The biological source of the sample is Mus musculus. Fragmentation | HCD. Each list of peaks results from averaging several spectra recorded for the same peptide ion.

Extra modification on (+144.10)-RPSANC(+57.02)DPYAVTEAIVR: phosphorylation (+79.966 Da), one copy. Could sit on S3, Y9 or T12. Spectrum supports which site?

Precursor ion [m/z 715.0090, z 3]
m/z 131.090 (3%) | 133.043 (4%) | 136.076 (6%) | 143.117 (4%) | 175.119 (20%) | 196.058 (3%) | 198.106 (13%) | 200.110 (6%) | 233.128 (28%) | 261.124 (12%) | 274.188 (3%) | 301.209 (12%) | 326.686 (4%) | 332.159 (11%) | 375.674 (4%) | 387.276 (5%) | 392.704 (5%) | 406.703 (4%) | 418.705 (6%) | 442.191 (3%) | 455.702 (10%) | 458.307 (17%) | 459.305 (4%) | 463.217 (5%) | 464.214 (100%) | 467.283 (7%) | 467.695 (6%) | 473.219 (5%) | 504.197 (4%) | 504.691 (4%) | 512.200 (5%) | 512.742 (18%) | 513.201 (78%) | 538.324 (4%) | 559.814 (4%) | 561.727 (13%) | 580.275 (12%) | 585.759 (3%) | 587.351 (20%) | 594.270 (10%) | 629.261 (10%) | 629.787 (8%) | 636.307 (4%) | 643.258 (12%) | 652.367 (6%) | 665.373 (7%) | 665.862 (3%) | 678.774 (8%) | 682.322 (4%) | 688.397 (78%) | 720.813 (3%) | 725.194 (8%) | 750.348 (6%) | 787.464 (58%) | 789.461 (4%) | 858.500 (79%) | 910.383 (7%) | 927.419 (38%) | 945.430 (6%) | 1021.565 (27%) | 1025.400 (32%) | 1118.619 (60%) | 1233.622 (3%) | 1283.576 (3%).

S3 carries the modification: (+144.10)-RPS(+79.97)ANC(+57.02)DPYAVTEAIVR. The fragment evidence, b(7)²⁺ at 513.201, b(7) at 1025.400 and y(10) at 1118.619, agrees with S3 but not with Y9. The ion evidence from b(7)²⁺ at 513.201, y(6) at 688.397 and y(8) at 858.500 matches a modified S3 and not a modification on T12.

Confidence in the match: confident, 99%
Fragment annotation: 175.119 y(1), 274.188 y(2), 387.276 y(3), 458.307 y(4), 587.351 y(5), 688.397 y(6), 787.464 y(7), 858.500 y(8), 1021.565 y(9), 1118.619 y(10), 559.814 y(10)²⁺, 301.209 b(1), 636.307 b(4), 750.348 b(5), 375.674 b(5)²⁺, 910.383 b(6), 1025.400 b(7), 513.201 b(7)²⁺, 561.727 b(8)²⁺, 643.258 b(9)²⁺, 678.774 b(10)²⁺, 467.283 b(3)-H3PO4, 538.324 b(4)-H3PO4, 652.367 b(5)-H3PO4, 326.686 b(5)-H3PO4²⁺, 406.703 b(6)-H3PO4²⁺, 927.419 b(7)-H3PO4, 464.214 b(7)-H3PO4²⁺, 504.197 b(7)-H2O²⁺, 504.691 b(7)-NH3²⁺, 512.742 b(8)-H3PO4²⁺, 594.270 b(9)-H3PO4²⁺, 629.787 b(10)-H3PO4²⁺, 233.128 int. PY-CO, 261.124 int. PY, 332.159 int. PYA, 725.194 int. PS(+79.97)ANC(+57.02)D, 133.043 immonium C(cam), 136.076 immonium Y, 459.305 y(4) M+1